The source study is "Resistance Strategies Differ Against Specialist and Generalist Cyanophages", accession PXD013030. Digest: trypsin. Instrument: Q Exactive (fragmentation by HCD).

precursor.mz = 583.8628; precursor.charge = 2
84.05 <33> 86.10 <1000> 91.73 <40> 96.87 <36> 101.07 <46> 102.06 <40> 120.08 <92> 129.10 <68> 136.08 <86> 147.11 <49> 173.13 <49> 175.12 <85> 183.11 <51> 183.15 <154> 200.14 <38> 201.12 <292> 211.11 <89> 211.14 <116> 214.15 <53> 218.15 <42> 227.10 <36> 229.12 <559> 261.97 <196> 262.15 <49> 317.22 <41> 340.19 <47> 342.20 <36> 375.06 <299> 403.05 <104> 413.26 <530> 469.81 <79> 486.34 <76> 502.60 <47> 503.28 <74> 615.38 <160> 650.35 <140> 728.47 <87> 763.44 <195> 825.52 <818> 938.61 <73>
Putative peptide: EVIPLEVVLR
Estimated confidence: near certain, 99%
Elemental formula: C54H95N13O15; Mass error: +3.4 ppm; Intensity explained: 70%; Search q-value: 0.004; Residues the ladder does not order: E1-V2, V7-L9
Fragment ions:
84.05 <33>(E-H2O immonium) 86.10 <1000>(L/I immonium) 91.73 <40>(?) 96.87 <36>(?) 101.07 <46>(?) 102.06 <40>(a1) 120.08 <92>(?) 129.10 <68>(?) 136.08 <86>(?) 147.11 <49>(?) 173.13 <49>(?) 175.12 <85>(y1) 183.11 <51>(?) 183.15 <154>(internal-IP-CO) 200.14 <38>(?) 201.12 <292>(a2) 211.11 <89>(b2-H2O) 211.14 <116>(internal-IP) 214.15 <53>(?) 218.15 <42>(?) 227.10 <36>(?) 229.12 <559>(b2) 261.97 <196>(?) 262.15 <49>(?) 317.22 <41>(?) 340.19 <47>(internal-PLE) 342.20 <36>(b3) 375.06 <299>(?) 403.05 <104>(?) 413.26 <530>(y7²⁺) 469.81 <79>(y8²⁺) 486.34 <76>(y4) 502.60 <47>(?) 503.28 <74>(?) 615.38 <160>(y5) 650.35 <140>(?) 728.47 <87>(y6) 763.44 <195>(?) 825.52 <818>(y7) 938.61 <73>(y8)